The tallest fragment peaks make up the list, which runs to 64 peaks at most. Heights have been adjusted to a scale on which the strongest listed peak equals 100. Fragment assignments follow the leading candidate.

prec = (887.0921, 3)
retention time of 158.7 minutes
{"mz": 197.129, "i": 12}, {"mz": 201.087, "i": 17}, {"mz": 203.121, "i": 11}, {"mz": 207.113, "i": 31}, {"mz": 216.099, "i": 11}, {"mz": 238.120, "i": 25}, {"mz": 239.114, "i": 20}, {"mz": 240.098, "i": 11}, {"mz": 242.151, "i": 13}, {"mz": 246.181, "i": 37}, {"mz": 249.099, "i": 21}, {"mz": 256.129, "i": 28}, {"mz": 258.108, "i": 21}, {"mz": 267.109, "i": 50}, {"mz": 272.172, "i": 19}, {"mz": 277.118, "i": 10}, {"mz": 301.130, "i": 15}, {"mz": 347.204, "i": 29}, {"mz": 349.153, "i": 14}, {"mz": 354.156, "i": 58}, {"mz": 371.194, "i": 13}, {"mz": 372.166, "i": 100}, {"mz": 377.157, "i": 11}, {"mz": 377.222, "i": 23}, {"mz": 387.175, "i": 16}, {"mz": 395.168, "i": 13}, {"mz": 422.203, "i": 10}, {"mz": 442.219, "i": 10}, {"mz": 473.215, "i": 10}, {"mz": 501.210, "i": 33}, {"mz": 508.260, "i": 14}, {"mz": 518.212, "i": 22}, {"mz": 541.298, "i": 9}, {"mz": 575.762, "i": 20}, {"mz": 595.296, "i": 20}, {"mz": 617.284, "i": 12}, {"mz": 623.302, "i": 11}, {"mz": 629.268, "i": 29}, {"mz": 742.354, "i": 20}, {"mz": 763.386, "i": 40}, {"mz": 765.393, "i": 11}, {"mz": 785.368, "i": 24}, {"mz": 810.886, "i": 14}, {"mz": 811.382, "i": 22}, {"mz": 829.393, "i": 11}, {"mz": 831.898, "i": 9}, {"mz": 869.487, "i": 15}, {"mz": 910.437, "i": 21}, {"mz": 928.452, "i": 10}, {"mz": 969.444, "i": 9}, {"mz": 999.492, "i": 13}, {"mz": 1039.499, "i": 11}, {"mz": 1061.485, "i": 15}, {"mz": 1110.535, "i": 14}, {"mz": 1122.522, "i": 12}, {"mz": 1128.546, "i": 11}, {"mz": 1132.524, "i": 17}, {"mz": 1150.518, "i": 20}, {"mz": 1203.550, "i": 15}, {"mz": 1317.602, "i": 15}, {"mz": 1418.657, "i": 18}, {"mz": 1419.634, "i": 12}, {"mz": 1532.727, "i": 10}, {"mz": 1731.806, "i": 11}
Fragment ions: none made
Top candidate: unknown
Precursor neutral mass: 2658.254 Da

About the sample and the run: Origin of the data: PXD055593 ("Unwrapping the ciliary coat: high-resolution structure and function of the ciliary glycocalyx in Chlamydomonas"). Sample organism: Chlamydomonas reinhardtii. Conditions of this sample: strain: M32; genotype: wild type; material: isolated cilia. The proteins underwent trypsin digestion. Mass spectrometer Q Exactive HF, fragmentation HCD.